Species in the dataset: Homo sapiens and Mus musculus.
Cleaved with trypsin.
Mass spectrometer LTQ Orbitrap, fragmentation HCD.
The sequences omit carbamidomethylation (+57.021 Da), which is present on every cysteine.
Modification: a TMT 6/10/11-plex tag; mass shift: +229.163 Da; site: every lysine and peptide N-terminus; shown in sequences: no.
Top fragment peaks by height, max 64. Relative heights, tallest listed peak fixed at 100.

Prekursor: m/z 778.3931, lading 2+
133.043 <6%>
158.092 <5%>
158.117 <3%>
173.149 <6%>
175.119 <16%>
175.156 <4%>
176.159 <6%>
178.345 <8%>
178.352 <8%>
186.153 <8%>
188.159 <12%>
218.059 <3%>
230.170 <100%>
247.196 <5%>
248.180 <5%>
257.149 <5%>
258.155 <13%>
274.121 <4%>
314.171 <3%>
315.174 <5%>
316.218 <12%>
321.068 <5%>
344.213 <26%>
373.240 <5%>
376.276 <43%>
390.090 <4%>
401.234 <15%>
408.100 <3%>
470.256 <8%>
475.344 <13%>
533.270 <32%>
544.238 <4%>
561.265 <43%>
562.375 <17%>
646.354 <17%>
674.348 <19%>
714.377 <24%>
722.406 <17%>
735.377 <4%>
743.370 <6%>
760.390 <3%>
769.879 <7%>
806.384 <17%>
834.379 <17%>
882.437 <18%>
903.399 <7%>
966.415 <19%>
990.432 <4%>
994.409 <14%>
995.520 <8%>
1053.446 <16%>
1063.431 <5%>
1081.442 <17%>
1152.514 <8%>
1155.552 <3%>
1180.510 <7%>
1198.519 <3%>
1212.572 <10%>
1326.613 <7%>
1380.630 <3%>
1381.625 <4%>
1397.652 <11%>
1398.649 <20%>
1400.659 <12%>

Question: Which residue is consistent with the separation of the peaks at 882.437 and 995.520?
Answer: The separation is 113.083, consistent with leucine or isoleucine (L/I) at residue mass 113.084.

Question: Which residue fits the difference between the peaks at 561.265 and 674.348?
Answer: The gap comes to 113.083. The residue that fits is leucine or isoleucine (L/I), residue mass 113.084.

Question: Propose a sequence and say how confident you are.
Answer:
  NGCLCCSVK	99%

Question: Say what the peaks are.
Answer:
mz,ion
230.17,whole tag
561.27,b3
376.28,y1
533.27,a3
344.21,b1
966.42,a6
674.35,b4
882.44,y5
1081.44,b7
722.41,y4
834.38,b5
646.35,a4
806.38,a5
562.38,y3
1053.45,a7
401.23,b2
994.41,b6
475.34,y2
316.22,a1
1212.57,y8
995.52,y6
1152.51,a8
1180.51,b8
769.88,prec-NH3^2+
133.04,imm(C(cam))
1063.43,b7-H2O
321.07,CC internal
373.24,a2
390.09,CCS-H2O internal
544.24,b3-NH3
274.12,CL internal
218.06,GC internal
1155.55,y7
408.10,CCS internal

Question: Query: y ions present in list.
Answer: y1, y2, y3, y4, y5, y6, y7 and y8.

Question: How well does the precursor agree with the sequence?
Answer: Theoretical m/z = 778.3934, thus error = -0.4 ppm.